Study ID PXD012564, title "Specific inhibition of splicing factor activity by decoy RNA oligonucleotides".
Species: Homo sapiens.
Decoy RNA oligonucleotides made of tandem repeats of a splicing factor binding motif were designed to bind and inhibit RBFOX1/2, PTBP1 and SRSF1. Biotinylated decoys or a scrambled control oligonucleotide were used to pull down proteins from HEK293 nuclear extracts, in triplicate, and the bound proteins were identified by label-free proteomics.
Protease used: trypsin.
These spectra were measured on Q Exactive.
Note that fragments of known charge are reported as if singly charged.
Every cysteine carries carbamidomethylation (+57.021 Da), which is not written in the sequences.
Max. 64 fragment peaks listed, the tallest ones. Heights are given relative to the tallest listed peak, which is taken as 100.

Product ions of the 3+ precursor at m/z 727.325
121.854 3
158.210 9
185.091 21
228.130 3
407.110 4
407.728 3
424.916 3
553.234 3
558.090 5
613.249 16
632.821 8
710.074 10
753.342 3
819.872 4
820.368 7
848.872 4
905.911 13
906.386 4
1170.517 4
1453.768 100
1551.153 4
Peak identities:
ion	m/z
b2	185.091
a3	228.130
y18++	819.872
y18++ isotope	820.368
y12	1170.517
Candidate: (ac)-AAADGGGPGGASVGTEEDGGGVGHR
How sure: 0.60
Not ruled out: something unlisted (0.40)